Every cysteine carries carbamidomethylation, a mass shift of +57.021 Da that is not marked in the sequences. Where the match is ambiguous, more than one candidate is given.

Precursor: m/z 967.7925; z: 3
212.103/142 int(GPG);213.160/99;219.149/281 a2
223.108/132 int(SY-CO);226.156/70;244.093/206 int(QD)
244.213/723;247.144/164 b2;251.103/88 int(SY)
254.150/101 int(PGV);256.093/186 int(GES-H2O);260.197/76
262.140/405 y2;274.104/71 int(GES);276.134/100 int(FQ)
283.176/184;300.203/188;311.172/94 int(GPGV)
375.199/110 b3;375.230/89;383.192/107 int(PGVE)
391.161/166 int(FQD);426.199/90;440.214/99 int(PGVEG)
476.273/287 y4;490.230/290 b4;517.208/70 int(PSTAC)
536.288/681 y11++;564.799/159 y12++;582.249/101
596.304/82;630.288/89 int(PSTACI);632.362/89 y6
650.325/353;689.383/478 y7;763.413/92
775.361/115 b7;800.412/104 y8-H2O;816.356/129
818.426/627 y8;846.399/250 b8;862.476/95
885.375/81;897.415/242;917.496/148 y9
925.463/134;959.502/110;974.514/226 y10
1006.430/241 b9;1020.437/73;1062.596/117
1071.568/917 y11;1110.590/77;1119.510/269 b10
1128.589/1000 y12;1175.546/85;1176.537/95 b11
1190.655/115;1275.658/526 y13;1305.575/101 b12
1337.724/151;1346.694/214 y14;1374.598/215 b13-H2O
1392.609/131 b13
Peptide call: VFQDPSTACIGESYAFGPGVEGGVTIDK - confident, 99%
Elemental formula: C128H193N31O44S; Mass error: +0.6 ppm; Organism: Entamoeba histolytica; Observed mass: 2900.356 Da; Order not shown by the fragments: V1-F2, P5-T7, G23-V24, T25-I26, D27-K28

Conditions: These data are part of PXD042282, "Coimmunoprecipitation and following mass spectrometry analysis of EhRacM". Biological source: Entamoeba histolytica HM-1:IMSS. Digested with trypsin. The peptides were measured on Orbitrap Fusion Lumos.